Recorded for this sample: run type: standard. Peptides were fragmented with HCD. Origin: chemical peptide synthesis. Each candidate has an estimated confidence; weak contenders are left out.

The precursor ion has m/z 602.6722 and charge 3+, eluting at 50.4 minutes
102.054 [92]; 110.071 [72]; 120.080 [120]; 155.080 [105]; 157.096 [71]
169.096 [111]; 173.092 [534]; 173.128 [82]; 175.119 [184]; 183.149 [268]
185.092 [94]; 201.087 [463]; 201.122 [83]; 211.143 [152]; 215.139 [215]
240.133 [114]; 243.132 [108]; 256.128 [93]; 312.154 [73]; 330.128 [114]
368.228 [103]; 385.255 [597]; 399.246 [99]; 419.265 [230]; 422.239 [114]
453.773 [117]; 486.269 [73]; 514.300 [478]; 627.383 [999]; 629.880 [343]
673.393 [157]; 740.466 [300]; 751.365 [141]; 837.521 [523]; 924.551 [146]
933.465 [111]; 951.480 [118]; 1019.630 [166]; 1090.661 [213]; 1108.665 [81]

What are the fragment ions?
- y1, 175.119
- y3, 385.255
- y4, 514.300
- y5, 627.383
- y6, 740.466
- y7, 837.521
- y7++, 419.265
- y8, 924.551
- y10, 1108.665
- b2, 201.087
- b3, 330.128
- y3-NH3, 368.228
- y8-H2O++, 453.773
- y9-H2O, 1019.630
- y10-H2O, 1090.661
- y12-H2O++, 629.880
- y13-H2O++, 673.393
- b8-H2O, 751.365
- b10-H2O, 951.480
- a2, 173.092
- SP-CO internal, 157.096
- PA internal, 169.096
- LS-CO internal, 173.128
- PL-CO internal, 183.149
- SP internal, 185.092
- LS internal, 201.122
- PL internal, 211.143
- EL-CO internal, 215.139
- PAA internal, 240.133
- EL internal, 243.132
- SPA internal, 256.128
- E immonium, 102.054

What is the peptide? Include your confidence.
AEELSPAALSPLLEPIR - 99%

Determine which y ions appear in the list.
y1, y3, y4, y5, y6, y7, y8 and y10.

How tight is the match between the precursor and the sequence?
m/z (calc) = 602.6718; error = +0.7 ppm.